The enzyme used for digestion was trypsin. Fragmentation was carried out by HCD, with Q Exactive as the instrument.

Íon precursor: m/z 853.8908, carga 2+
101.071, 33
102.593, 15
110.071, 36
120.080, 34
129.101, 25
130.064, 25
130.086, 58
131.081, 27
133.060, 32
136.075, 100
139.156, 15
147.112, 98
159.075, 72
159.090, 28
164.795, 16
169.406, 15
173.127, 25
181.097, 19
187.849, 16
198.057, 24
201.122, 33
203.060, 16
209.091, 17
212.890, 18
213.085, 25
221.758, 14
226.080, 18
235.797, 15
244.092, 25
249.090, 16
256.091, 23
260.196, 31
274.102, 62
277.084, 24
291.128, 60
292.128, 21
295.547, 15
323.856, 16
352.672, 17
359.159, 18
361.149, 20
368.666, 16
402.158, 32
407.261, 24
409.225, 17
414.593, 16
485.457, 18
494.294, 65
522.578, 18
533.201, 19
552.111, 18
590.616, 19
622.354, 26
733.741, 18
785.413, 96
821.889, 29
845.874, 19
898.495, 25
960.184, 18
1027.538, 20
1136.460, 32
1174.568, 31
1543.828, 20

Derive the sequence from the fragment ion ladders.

Converting the precursor at m/z 853.8908 (2+) to neutral mass gives 1705.767 Da.

y series (read from the C-terminus; start 19.018, water plus a proton):
y1 147.112: +128.094 = K
y2 260.196: +113.084 = L/I
y3 407.261: +147.065 = F
y4 494.294: +87.033 = S
y5 622.354: +128.060 = Q
y6 785.413: +163.059 = Y
y7 898.495: +113.082 = L/I
y8 1027.538: +129.043 = E
y9 1174.568: +147.030 = M(+15.99)
The last y ion falls 532.21 short of MH+, which corresponds to a gap, not read here

b fragments, read from the N-terminus, starting with one proton (1.007):
b2 159.075: +158.068 = perhaps A + S, or G + T (order unknown)
b3 274.102: +115.027 = D
b4 402.158: +128.056 = Q
b5 533.201: +131.043 = M

Combined: {158.068}DQMM[+15.9949]ELYQSFLK. These steps give only the mass of each gap. I and L are not distinguished.

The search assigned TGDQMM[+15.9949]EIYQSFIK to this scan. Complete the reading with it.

Gap 158.068 -> TG (158.069)
The peptide's calculated mass is 1705.769 Da.

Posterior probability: 0.99
Fragment ions: 147.112 -> y1, 260.196 -> y2, 407.261 -> y3, 494.294 -> y4, 622.354 -> y5, 785.413 -> y6, 898.495 -> y7, 1027.538 -> y8, 1174.568 -> y9, 159.075 -> b2, 274.102 -> b3, 402.158 -> b4, 533.201 -> b5, 129.101 -> y1-H2O, 130.086 -> y1-NH3, 256.091 -> b3-H2O, 131.081 -> a2, 821.889 -> p-CH4SO++, 244.092 -> int(DQ), 249.090 -> int(M[+15.9949]E-CO), 277.084 -> int(M[+15.9949]E), 292.128 -> int(YQ), 101.071 -> Imm-Q, 120.080 -> Imm-F, 136.075 -> Imm-Y